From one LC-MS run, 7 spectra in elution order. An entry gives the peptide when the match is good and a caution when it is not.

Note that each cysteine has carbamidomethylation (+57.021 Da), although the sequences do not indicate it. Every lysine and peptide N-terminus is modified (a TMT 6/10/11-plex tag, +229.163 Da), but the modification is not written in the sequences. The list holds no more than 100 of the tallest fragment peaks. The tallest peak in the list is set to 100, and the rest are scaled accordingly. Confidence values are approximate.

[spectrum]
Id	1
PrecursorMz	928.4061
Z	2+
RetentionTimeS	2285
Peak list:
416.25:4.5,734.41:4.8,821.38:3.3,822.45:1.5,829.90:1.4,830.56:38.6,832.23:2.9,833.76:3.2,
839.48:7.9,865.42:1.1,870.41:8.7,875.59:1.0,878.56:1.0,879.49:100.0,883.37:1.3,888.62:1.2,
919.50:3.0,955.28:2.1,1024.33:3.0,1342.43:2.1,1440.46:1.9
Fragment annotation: b2 at 416.25 | y4 at 734.41 | p-H3PO4²⁺ at 879.49 | y5-H2O at 883.37 | p-H2O²⁺ at 919.50 | b6 at 955.28 | b7-H3PO4 at 1024.33 | y9-H3PO4 at 1342.43
Top hit: ADS[+79.9663]RSES[+79.9663]PTCK
Certainty: 40%
Other candidates: ADSRS[+79.9663]ES[+79.9663]PTCK 40%; ADS[+79.9663]RS[+79.9663]ESPTCK 5%
Too few site-determining ions to place the modification firmly.

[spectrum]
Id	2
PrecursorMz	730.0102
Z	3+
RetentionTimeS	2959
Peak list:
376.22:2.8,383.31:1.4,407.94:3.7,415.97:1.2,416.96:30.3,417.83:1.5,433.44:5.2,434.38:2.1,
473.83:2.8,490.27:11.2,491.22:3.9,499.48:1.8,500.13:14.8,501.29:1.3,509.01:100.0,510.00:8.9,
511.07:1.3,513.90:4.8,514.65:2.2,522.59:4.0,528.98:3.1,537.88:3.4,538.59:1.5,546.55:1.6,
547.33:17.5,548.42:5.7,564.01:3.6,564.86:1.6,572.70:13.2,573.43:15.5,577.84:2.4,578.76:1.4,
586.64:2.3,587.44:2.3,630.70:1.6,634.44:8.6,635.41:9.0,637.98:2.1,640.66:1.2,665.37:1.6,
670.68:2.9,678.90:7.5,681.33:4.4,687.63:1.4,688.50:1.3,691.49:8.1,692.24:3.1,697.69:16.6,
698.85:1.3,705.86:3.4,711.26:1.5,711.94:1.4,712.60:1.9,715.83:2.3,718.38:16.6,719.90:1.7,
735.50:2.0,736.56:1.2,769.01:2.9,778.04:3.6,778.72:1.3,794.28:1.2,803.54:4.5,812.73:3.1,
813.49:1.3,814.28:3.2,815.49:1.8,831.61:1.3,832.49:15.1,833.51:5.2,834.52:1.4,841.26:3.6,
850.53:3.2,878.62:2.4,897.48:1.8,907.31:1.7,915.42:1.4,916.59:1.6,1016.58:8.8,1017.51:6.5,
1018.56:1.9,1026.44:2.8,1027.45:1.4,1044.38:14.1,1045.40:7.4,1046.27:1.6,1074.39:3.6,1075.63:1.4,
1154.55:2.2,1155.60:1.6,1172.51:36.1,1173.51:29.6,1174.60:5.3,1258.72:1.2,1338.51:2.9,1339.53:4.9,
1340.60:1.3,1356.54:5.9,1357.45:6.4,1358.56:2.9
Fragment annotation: y1 at 376.22 | y7²⁺ at 416.96 | y2 at 433.44 | y2 isotope at 434.38 | y3 at 490.27 | y3 isotope at 491.22 | y9-H2O²⁺ or y9-NH3²⁺ at 500.13 | y9²⁺ at 509.01 | b8-H3PO4²⁺ at 537.88 | y4 at 547.33 | y4 isotope at 548.42 | y10²⁺ at 572.70 | y5 at 634.44 | b9²⁺ at 635.41 | b4-H2O at 681.33 | p-H3PO4³⁺ at 697.69 | y6-NH3 or b11-H2O²⁺ at 718.38 | y6 at 735.50 | y6 isotope at 736.56 | b5 at 814.28 | y7 at 832.49 | y7 isotope at 833.51 | y9 at 1016.58 | y9 isotope at 1017.51 | b7-H2O at 1026.44 | b7-H2O isotope at 1027.45 | b7 at 1044.38 | b7 isotope at 1045.40 | b8 at 1172.51 | b8 isotope at 1173.51 | b10-H2O at 1338.51 | b10-NH3 at 1339.53 | b10-NH3 isotope at 1340.60 | b10 at 1356.54
Top hit: S[+79.9663]QSSDTEQPSPTSGGGK
Certainty: 50%
Other candidates: SQS[+79.9663]SDTEQPSPTSGGGK 30%; SQSS[+79.9663]DTEQPSPTSGGGK 20%
Too few site-determining ions to place the modification firmly.

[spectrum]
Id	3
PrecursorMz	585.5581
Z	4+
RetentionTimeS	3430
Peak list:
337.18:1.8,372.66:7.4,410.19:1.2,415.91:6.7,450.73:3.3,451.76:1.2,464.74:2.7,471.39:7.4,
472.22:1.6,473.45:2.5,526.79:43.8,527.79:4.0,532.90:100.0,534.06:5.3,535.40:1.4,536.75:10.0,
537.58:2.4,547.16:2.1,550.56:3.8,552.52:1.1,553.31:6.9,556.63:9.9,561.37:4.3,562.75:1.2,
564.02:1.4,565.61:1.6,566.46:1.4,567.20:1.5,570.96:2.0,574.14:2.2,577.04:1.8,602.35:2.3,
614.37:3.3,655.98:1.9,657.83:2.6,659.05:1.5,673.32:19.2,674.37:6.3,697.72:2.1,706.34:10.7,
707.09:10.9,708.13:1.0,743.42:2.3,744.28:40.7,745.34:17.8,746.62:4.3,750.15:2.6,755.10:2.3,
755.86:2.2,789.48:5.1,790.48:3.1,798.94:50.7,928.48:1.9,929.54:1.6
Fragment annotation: b8²⁺ at 464.74 | y10-H2O³⁺ at 526.79 | y10³⁺ at 532.90 | y11³⁺ or b10²⁺ at 556.63 | b4 at 602.35 | b5 at 673.32 | b5 isotope at 674.37 | y8²⁺ or b13-H3PO4²⁺ at 706.34 | b6 at 744.28 | b6 isotope at 745.34
Top hit: AEDGAAPSPSSET[+79.9663]PKK
Certainty: 80%
Other candidates: AEDGAAPSPSS[+79.9663]ETPKK 15%
Too few site-determining ions to place the modification firmly.

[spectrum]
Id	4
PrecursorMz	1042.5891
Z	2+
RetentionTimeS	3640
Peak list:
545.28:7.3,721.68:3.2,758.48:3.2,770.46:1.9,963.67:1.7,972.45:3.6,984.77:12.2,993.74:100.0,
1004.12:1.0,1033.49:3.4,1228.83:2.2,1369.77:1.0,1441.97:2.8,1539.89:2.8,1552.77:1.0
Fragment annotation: b3 at 545.28 | y9-H3PO4²⁺ at 721.68 | y4 at 758.48 | p-H3PO4²⁺ at 993.74 | p-H2O²⁺ at 1033.49 | b8-H3PO4 at 1228.83 | y7 at 1369.77 | y9-H3PO4 at 1441.97 | y9 at 1539.89 | b10 at 1552.77
Top hit: VTDGISKS[+79.9663]PEKR
Certainty: 70%
Other candidates: VTDGIS[+79.9663]KSPEKR 15%
Too few site-determining ions to place the modification firmly.

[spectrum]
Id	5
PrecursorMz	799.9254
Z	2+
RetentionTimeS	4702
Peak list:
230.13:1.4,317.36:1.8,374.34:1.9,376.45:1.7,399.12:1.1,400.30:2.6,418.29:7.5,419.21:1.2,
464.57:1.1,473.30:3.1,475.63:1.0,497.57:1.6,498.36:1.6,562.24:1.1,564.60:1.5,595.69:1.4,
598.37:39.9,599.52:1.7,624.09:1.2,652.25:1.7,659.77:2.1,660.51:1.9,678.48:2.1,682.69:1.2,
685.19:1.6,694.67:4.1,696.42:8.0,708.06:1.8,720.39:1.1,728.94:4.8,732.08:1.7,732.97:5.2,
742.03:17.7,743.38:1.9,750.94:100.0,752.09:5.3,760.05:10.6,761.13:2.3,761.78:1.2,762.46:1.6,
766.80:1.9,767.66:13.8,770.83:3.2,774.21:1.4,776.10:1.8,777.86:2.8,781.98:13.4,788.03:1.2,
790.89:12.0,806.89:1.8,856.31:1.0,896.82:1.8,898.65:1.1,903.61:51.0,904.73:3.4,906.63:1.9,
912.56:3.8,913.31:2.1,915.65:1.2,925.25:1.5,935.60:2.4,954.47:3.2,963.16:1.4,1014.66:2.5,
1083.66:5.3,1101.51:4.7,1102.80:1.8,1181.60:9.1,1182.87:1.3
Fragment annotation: b2-H2O at 400.30 | b2 at 418.29 | b2 isotope at 419.21 | b4-H3PO4 at 598.37 | b4-H3PO4 isotope at 599.52 | b4-H2O at 678.48 | b4 at 696.42 | p-H3PO4²⁺ at 750.94 | p-H2O²⁺ at 790.89 | y6 at 903.61 | y6 isotope at 904.73 | y8-H3PO4 at 1083.66 | y8 at 1181.60
Top hit: STPT[+79.9663]PELTSK
Certainty: 60%
Other candidates: ST[+79.9663]PTPELTSK 35%
Too few site-determining ions to place the modification firmly.

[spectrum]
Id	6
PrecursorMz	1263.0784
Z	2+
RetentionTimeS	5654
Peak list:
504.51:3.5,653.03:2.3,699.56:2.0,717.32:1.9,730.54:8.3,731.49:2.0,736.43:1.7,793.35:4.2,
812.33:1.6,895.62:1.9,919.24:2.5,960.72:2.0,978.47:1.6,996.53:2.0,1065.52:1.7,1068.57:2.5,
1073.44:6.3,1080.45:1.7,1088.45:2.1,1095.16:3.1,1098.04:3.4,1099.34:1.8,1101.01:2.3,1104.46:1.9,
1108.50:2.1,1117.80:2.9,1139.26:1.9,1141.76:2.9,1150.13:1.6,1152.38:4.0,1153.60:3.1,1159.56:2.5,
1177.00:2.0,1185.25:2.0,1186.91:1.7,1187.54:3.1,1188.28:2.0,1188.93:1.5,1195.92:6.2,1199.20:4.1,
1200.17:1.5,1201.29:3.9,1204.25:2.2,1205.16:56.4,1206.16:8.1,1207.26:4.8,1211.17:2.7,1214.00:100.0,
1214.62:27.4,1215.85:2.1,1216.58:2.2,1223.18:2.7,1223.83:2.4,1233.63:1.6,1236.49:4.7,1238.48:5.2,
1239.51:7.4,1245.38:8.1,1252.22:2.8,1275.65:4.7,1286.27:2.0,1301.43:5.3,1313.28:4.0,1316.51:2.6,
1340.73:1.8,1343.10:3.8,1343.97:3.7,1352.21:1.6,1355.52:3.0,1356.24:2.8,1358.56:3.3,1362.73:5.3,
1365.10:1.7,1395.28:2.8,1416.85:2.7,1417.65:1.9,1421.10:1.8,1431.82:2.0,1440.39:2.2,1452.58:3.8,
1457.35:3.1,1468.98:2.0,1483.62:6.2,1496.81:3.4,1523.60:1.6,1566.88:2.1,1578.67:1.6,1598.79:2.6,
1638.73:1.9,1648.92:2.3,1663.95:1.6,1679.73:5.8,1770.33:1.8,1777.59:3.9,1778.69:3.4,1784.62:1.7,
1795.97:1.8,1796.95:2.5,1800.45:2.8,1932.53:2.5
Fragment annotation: y4 at 730.54 | y4 isotope at 731.49 | b7 at 996.53 | b8-H3PO4 at 1065.52 | p-H3PO4²⁺ at 1214.00 | b10-H3PO4 at 1239.51 | y9 at 1275.65 | y10 at 1362.73 | y11-H3PO4 at 1431.82 | b11 at 1452.58
Top hit: SSPAYCTS[+79.9663]SSDITEPEQK
Certainty: 70%
Other candidates: SS[+79.9663]PAYCTSSSDITEPEQK 10%; SSPAYCTSS[+79.9663]SDITEPEQK 5%
Too few site-determining ions to place the modification firmly.

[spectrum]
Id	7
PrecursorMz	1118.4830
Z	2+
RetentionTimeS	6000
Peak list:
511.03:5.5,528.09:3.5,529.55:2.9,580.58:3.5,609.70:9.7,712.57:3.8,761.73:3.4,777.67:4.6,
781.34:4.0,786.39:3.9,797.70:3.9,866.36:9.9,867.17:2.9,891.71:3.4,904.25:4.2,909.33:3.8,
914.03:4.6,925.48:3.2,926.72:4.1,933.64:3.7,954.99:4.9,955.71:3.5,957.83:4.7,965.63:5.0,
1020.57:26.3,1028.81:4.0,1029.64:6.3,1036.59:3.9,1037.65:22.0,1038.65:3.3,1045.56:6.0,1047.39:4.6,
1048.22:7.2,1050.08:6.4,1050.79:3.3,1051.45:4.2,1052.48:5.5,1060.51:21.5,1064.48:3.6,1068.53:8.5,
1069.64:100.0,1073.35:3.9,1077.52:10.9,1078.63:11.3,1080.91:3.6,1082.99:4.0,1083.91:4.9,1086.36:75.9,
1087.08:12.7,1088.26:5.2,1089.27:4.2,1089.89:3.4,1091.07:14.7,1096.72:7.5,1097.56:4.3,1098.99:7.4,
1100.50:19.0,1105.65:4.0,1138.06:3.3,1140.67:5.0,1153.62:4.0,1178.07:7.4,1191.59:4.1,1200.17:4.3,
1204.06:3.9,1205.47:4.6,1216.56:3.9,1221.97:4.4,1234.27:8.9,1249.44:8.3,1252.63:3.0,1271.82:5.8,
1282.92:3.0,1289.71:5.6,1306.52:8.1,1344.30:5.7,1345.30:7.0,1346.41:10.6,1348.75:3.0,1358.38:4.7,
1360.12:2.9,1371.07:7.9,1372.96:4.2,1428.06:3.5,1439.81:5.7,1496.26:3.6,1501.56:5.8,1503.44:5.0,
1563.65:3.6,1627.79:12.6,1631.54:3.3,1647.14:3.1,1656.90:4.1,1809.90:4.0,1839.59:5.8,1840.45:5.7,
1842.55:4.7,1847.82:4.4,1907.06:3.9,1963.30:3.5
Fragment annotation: b7-H3PO4 at 933.64 | y6 at 1045.56 | p-H3PO4²⁺ at 1069.64 | b8 at 1191.59 | y7 at 1205.47 | y11 at 1627.79
Top hit: S[+79.9663]PDTSAYCYETM[+15.9949]EK
Certainty: 90%
Precursor mass error: -0.2 ppm
Cleavages seen: 3 of 13
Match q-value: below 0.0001

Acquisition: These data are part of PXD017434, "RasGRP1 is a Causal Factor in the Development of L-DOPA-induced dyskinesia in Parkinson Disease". This one is from Mus musculus. Striatum lysed in RIPA, acetone precipitated, reduced/alkylated, trypsin digested, TMT labelled and pooled; phosphopeptides enriched with Fe-NTA; nanoLC on PepMap C18 (240 min gradient), Orbitrap Fusion SPS-MS3. The sample: material: striatum; treatment: L-DOPA; extract: phosphopeptide enrichment (Fe-NTA). The digesting enzyme was trypsin. Instrument: Orbitrap Fusion, CID. Fragments were measured at unit resolution, so match them within 0.5 m/z.